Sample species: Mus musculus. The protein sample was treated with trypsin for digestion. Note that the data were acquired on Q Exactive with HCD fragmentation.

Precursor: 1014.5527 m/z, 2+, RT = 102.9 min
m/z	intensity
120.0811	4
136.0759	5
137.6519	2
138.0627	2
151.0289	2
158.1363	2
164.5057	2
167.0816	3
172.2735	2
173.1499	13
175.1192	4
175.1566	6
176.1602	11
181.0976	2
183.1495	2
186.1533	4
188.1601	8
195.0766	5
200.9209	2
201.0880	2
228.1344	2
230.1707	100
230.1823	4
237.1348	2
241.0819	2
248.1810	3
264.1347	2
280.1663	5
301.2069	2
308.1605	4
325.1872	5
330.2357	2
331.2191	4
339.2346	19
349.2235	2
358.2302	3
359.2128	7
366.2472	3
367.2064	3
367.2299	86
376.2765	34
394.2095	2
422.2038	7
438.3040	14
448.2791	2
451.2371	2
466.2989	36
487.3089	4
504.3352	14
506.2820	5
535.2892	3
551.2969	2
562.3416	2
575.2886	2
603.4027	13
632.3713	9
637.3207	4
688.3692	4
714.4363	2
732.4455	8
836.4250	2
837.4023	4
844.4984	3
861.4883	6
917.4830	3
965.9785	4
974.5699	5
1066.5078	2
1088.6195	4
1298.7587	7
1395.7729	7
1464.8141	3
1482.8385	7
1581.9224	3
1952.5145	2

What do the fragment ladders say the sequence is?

With a charge of 2+, the precursor at m/z 1014.5527 amounts to 2027.091 Da as a neutral molecule.

From the C-terminus, the y series, with water plus one proton (19.018) as its origin:
y1 376.2765: +357.2587 = K(+229.16)
y2 504.3352: +128.0587 = Q
y3 603.4027: +99.0675 = V
y4 732.4455: +129.0428 = E
y5 861.4883: +129.0428 = E
y6 974.5699: +113.0816 = L/I
y7 1088.6195: +114.0496 = N
y9 1298.7587: +210.1392 = a gap consistent with L/I + P
Interval from the last y ion to the full peptide (MH+): 729.34 = an unresolved gap

b series, N-terminal residue first, counted from a proton (1.007):
b1 367.2299: +366.2226 = H with the terminal +229.16
b2 466.2989: +99.0690 = V

b 466.2989 plus y 1298.7587 differs from the neutral mass plus two protons by 264.05 = an unresolved gap

Combined: (tmt)-HV[264.05][210.1392]NLEEVQK(tmt). These steps give only the mass of each gap. I and L are not distinguished.

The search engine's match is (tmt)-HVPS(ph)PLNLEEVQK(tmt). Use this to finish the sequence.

264.05: PS(ph), 264.051 by calculation
210.1392: PL, 210.137 by calculation
Peptide mass: 2027.086 Da (calculated).

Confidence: 99%
Fragment ions:
m/z 376.28: y1
m/z 504.34: y2
m/z 603.40: y3
m/z 732.45: y4
m/z 861.49: y5
m/z 974.57: y6
m/z 1088.62: y7
m/z 1298.76: y9
m/z 367.23: b1
m/z 466.30: b2
m/z 487.31: y2-NH3
m/z 714.44: y4-H2O
m/z 1464.81: y11-H3PO4
m/z 632.37: b4-H3PO4
m/z 339.23: a1
m/z 438.30: a2
m/z 228.13: LN internal
m/z 325.19: PLN internal
m/z 230.17: tag ion